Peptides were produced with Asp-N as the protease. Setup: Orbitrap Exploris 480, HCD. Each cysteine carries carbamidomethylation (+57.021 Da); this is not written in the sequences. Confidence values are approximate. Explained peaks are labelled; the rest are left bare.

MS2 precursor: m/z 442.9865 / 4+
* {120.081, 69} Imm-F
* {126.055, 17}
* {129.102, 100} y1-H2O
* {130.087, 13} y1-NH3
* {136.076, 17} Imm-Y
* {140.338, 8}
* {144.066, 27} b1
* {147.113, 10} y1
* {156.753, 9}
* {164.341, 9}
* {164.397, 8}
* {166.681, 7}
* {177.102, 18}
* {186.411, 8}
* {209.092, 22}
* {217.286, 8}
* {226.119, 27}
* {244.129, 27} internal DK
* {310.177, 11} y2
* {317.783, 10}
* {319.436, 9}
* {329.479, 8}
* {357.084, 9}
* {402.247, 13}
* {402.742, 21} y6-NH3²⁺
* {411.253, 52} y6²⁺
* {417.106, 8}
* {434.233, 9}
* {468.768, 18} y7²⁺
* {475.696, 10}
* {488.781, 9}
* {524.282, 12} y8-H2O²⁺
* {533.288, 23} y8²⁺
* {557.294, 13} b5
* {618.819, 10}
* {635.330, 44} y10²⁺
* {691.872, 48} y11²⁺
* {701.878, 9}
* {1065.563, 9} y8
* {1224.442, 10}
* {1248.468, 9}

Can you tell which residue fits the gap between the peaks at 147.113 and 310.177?
The gap comes to 163.064. The residue that fits is tyrosine (Y), residue mass 163.063.

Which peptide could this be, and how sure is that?
[+42.0106]-TDKLGFEDLRNKYK - almost certain

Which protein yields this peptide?
THO complex subunit 1 (LOC113497534, A0A7E5VXS5), residues 2 to 15.

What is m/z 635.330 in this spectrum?
m/z 635.330 is due to y10²⁺, that is, the last 10 residues (GFEDLRNKYK), charge 2+.